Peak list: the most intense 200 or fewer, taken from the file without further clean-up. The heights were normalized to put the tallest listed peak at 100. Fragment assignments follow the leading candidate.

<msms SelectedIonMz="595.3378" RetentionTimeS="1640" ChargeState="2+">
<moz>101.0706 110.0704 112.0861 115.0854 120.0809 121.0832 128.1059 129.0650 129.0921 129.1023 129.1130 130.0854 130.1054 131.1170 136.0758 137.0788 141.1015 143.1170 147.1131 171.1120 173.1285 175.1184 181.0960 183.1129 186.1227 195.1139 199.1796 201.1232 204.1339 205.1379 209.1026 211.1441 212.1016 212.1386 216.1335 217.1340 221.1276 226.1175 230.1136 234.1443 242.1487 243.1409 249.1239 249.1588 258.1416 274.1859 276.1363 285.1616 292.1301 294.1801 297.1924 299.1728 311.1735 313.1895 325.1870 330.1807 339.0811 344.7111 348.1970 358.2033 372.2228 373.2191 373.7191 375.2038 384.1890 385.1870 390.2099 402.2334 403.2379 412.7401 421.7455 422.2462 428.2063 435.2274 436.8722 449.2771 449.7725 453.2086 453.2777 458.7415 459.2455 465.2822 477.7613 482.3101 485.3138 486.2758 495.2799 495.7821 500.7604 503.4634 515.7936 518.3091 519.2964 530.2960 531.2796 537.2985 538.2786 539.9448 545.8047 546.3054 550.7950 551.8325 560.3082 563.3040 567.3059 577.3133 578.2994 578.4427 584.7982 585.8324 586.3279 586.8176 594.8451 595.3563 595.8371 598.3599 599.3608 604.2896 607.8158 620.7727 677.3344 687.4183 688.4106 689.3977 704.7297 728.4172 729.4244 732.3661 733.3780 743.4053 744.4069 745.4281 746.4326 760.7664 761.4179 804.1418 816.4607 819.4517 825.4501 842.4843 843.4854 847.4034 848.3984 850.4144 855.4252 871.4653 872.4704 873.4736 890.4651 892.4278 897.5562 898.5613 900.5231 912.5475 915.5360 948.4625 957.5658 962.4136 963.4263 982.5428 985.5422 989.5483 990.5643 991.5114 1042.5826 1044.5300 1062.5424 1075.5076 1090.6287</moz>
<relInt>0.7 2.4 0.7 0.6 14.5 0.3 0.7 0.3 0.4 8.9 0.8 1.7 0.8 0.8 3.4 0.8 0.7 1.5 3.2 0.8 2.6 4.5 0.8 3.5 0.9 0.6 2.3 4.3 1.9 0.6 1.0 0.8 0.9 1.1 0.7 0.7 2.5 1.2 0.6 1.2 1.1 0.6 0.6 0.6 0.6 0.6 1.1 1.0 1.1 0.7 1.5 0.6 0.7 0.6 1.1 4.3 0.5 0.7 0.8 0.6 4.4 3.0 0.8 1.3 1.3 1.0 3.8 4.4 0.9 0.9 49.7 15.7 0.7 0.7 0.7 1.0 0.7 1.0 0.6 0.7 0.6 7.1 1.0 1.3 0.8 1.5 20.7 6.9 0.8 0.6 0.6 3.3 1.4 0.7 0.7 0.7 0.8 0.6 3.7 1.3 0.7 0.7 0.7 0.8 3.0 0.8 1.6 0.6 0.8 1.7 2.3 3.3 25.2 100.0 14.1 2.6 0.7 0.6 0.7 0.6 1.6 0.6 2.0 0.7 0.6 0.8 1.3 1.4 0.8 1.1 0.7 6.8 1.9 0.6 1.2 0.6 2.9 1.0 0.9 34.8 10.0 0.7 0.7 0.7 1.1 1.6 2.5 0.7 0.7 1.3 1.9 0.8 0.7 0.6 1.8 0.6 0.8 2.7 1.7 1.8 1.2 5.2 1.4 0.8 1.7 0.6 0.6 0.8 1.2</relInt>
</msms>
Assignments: 112.09 (imm(R-NH3)) | 120.08 (imm(F)) | 121.08 (imm(F) 13C) | 129.11 (imm(R)) | 143.12 (internal-GL-CO) | 171.11 (internal-GL) | 173.13 (a2) | 175.12 (y1) | 183.11 (b2-H2O) | 186.12 (internal-KG) | 201.12 (b2) | 212.10 (internal-PGG) | 221.13 (internal-TF-CO) | 249.12 (internal-TF) | 325.19 (internal-PGGL) | 330.18 (b3-H2O) | 344.71 (y7²⁺) | 373.22 (y8²⁺) | 373.72 (y8²⁺ 13C) | 390.21 (y4) | 412.74 (y9-H2O²⁺) | 421.75 (y9²⁺) | 422.25 (y9²⁺ 13C) | 486.28 (y10-H2O²⁺) | 495.28 (y10²⁺) | 495.78 (y10²⁺ 13C) | 518.31 (y5) | 545.80 (y11²⁺) | 546.31 (y11²⁺ 13C) | 586.33 (parent-H2O²⁺) | 688.41 (y7) | 745.43 (y8) | 746.43 (y8 13C) | 825.45 (y9-NH3) | 842.48 (y9) | 843.49 (y9 13C) | 989.55 (y10)
Ranking: {"VTFPGGLKGSAR": 0.99}
PTMs: none | Formula: C53H88N16O15 | Calculated monoisotopic mass: 1188.6615 Da | Matched intensity: 43% | Measured neutral mass: 1188.661 Da | Order not shown by the fragments: G6-L7, G9-A11

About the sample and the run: Sample details: run type: standard. Fragmented by HCD. These are synthetic peptides, not a digest.